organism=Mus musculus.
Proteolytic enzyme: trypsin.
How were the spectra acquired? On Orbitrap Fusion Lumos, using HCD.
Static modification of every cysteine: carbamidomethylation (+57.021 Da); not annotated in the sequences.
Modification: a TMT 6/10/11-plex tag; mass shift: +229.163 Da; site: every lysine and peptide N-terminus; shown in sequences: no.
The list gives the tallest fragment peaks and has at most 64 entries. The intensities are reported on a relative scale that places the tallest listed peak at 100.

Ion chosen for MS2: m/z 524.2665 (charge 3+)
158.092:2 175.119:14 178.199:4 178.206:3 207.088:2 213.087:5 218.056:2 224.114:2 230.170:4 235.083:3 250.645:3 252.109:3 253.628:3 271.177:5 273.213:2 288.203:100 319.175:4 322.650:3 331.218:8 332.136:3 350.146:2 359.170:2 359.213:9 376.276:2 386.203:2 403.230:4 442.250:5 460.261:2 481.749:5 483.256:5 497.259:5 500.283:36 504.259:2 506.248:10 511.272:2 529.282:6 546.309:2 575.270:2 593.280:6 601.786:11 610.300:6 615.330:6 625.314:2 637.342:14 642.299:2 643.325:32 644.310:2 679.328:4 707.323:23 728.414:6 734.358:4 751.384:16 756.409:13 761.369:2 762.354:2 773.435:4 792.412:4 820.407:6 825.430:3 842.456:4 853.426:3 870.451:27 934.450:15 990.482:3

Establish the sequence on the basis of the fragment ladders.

For the precursor at m/z 524.2665 in charge state 3+, the neutral mass is 1569.778 Da.

The y series goes from the C-terminus, and its starting value is water plus a proton (19.018):
y1 175.119: +156.101 = R
y2 288.203: +113.084 = L/I
y3 403.230: +115.027 = D
y4 500.283: +97.053 = P
y5 637.342: +137.059 = H
y6 751.384: +114.042 = N
Remainder from the last y ion to MH+: 819.40 = an open gap

b-ion series, N-terminus onward, starting at 1.007 (a proton):
b1 359.213: +358.206 = E with the terminal +229.16
b2 506.248: +147.035 = M(+15.99)
b3 593.280: +87.032 = S
b4 707.323: +114.043 = N
b5 820.407: +113.084 = L/I
b6 934.450: +114.043 = N

matched_peptide = EM(+15.99)SNINHPDIR; calculated_mass = 1569.777 Da. These steps cannot tell L from I.

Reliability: firm
What each peak is:
158.092  y1-NH3
175.119  y1
213.087  int PD
224.114  int NH-CO
230.170  tag ion
250.645  y4 2+
252.109  int NH
271.177  y2-NH3
288.203  y2
319.175  y5 2+
331.218  a1
350.146  int HPD
359.213  b1
386.203  y3-NH3
403.230  y3
442.250  b2-CH4SO
483.256  y4-NH3
500.283  y4
506.248  b2
529.282  b3-CH4SO
575.270  b3-H2O
593.280  b3
637.342  y5
642.299  b9 2+
643.325  b4-CH4SO
679.328  a4
707.323  b4
734.358  y6-NH3
751.384  y6
756.409  b5-CH4SO
792.412  a5
820.407  b5
870.451  b6-CH4SO
934.450  b6